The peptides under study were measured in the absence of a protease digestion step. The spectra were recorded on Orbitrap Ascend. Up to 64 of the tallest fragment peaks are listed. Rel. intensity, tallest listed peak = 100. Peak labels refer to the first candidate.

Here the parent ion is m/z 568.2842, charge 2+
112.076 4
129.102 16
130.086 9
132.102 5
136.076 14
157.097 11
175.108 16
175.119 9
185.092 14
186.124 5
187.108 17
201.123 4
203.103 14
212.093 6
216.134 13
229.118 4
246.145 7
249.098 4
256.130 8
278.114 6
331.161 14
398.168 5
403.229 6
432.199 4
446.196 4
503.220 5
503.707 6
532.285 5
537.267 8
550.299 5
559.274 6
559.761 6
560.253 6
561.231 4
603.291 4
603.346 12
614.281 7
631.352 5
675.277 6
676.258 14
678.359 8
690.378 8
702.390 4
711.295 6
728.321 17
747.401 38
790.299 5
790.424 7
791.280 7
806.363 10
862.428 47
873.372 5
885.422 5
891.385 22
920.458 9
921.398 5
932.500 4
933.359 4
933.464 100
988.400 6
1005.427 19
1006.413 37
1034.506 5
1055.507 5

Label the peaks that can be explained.
y1+ 175.119, y3+ 403.229, y5+ 603.346, y6+ 690.378, y7+ 747.401, y8+ 862.428, y9+ 933.464, y10+ 1034.506, b2+ 203.103, b2-H2O+ 185.092, b3-H2O+ 256.130, a2+ 175.108, a3+ 246.145, prec-H2O++ 559.274, SI internal 201.123, LD internal 229.118

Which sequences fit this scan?
TTADGSSILDR
Reliability: 99%

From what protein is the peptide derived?
COP9 signalosome complex subunit 4 (COPS4, Q9BT78), residues 292 to 302.